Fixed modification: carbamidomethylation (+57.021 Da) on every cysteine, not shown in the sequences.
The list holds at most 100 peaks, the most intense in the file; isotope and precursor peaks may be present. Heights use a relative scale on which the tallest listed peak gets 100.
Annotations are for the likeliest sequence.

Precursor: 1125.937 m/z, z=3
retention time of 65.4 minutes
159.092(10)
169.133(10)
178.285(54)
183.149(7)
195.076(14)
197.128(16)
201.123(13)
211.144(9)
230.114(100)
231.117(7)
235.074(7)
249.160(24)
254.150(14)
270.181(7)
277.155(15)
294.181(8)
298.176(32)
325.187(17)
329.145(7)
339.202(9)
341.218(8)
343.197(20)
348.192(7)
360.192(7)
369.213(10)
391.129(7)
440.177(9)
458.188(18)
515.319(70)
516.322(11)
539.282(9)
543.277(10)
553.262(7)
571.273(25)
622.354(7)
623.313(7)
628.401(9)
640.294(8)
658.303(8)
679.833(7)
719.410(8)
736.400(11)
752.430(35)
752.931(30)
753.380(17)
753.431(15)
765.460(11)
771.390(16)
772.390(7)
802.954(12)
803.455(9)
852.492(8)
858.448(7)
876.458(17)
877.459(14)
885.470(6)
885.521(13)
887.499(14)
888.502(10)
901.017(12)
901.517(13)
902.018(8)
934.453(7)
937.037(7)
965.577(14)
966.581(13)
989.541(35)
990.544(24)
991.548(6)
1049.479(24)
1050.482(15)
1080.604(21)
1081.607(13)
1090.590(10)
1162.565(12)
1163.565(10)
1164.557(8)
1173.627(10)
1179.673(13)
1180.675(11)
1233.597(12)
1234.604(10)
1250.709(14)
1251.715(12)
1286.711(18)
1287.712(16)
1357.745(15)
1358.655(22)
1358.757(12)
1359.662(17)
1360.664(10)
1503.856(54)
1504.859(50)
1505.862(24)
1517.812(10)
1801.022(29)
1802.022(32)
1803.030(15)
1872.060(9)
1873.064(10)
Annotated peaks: 169.133 -> int PV-CO; 183.149 -> int LP-CO; 197.128 -> int PV; 201.123 -> y4-NH3++; 211.144 -> int LP; 230.114 -> b2; 231.117 -> b2 M+1; 249.160 -> y5-H2O++; 254.150 -> int PGV; 270.181 -> int VAV; 277.155 -> int LY; 298.176 -> int LPS; 325.187 -> b3-H2O; 329.145 -> int PSGS; 339.202 -> int QLP; 343.197 -> b3; 369.213 -> int APVT; 458.188 -> int PSGSE; 515.319 -> y5; 516.322 -> y5 M+1; 539.282 -> int PGVAVD; 571.273 -> int PSGSEL; 628.401 -> y6; 752.430 -> y15++; 752.931 -> y15++ M+1; 753.431 -> y15++ M+2; 765.460 -> y7; 802.954 -> y16++; 803.455 -> y16++ M+1; 852.492 -> y8; 901.017 -> y18++; 901.517 -> y18++ M+1; 902.018 -> y18++ M+2; 965.577 -> y9; 966.581 -> y9 M+1; 1080.604 -> y10; 1081.607 -> y10 M+1; 1179.673 -> y11; 1180.675 -> y11 M+1; 1250.709 -> y12; 1251.715 -> y12 M+1; 1503.856 -> y15; 1504.859 -> y15 M+1; 1505.862 -> y15 M+2; 1801.022 -> y18; 1802.022 -> y18 M+1; 1803.030 -> y18 M+2; 1872.060 -> y19; 1873.064 -> y19 M+1
Top hit: TQLPSGSELSLYDIAPVTPGVAVDLSHIPTAVK, fairly confident
Intensity explained: 60% | Bond coverage: 14 of 32 | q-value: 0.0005 | Protein: Malate dehydrogenase (mdh, P61891) | Observed mass: 3374.789 Da | Stretches of unproven order: T1-Q2, P4-I14, P16-V17, P19-V21, P29-K33

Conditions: Taxonomy: Escherichia coli. The study develops and validates false-discovery-rate estimation for protein-protein interactions identified by crosslinking mass spectrometry in E. coli. In this dataset, complexes affinity-purified from E. coli K12 strains with endogenously SPA-tagged RpoB, NusG or YacL were crosslinked with the photoactivatable crosslinker sulfo-SDA. Crosslinked peptides were separated by size exclusion and acquired per fraction in duplicate injections to map the binding site of YacL on RNA polymerase. Recorded for this sample: run type: fraction series; strain: K12; material: affinity pull-down eluate from cell lysate; genotype: SPA-tagged yacL; treatment: anti-FLAG pull-down, bait YacL; extract: sulfo-SDA crosslinked tryptic peptides, peptide size exclusion fraction; fraction: SEC fraction 06. Protease for the digest: trypsin. Acquisition was done on Orbitrap Fusion Lumos.